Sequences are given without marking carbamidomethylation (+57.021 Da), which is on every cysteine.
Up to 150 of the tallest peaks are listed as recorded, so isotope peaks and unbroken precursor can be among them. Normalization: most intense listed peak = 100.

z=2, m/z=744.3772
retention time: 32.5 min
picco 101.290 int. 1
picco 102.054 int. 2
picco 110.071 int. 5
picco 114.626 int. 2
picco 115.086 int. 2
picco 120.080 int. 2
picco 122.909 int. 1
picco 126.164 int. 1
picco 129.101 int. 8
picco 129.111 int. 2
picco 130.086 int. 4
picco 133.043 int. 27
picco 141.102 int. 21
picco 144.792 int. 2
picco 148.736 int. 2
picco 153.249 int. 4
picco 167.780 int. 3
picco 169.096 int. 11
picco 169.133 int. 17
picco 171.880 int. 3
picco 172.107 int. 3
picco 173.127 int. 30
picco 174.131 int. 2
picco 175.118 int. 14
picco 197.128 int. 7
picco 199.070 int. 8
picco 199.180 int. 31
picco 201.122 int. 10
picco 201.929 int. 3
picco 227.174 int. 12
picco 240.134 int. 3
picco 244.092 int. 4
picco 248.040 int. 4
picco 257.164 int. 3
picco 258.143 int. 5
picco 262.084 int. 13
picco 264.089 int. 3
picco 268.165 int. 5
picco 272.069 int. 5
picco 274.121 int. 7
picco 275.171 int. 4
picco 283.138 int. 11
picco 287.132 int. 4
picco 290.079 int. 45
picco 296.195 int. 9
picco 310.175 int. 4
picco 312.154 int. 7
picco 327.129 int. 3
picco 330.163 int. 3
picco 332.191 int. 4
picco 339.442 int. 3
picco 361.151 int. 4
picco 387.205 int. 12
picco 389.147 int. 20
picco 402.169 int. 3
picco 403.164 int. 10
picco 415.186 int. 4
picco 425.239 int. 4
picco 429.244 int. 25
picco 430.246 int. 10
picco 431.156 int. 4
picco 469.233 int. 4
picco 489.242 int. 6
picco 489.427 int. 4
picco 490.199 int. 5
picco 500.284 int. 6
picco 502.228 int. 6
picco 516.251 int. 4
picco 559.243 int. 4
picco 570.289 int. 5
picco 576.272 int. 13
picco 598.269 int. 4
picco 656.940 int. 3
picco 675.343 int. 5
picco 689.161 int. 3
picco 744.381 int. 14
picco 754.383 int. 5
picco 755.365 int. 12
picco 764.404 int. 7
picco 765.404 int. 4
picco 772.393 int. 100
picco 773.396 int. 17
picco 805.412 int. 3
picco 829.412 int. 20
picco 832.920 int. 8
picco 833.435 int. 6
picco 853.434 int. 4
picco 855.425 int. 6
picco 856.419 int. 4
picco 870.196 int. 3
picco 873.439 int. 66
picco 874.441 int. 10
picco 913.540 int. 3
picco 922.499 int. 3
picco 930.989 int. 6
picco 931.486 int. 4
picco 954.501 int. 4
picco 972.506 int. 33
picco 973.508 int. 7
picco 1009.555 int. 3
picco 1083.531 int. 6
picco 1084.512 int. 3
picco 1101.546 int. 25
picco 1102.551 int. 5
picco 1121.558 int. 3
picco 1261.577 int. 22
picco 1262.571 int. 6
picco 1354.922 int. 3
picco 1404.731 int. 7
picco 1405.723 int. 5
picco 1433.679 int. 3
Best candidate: LLCEVTPVSGQER
Estimated confidence: 0.99
PTMs: only the fixed ones
Elemental formula: C62H106N18O22S
Calculated mass: 1486.7450 Da
Share of listed intensity explained: 66%
Cleavages seen: 9 of 12
Assignments: y1+ +R (175.12); y4+ +GQE (489.24); y5+ +S (576.27); y6+ +V (675.34); y7+ +P (772.39); y8+ +T (873.44); y9+ +V (972.51); y10+ +E (1101.55); y11+ +C (1261.58); b2+ +LL (227.17); b3+ +C (387.21); b4+ +E (516.25); y2-NH3+ (287.13); y5-NH3+ (559.24); y7-H2O+ (754.38); y7-NH3+ (755.37); y8-H2O+ (855.43); y9-H2O+ (954.50); y10-H2O+ (1083.53); y10-NH3+ (1084.51); a2+ (199.18); precursor++ (744.38); internal PV-CO (169.13); internal VT-CO (173.13); internal PV (197.13); internal VT (201.12); internal CE-CO (262.08); internal CE-H2O (272.07); internal LC (274.12); internal CE (290.08); internal EVT-H2O (312.15); internal EVT (330.16); internal CEV (389.15); internal LCE (403.16); internal LCEV (502.23); immonium E (102.05); immonium C(cam) (133.04); internal VT-CO isotope (174.13); y7+ isotope (773.40); y8+ isotope (874.44); y9+ isotope (973.51); y10+ isotope (1102.55); y11+ isotope (1262.57)

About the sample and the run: Conditions of this sample: run type: standard. Fragmentation used: HCD. Sample: chemically synthesised peptides.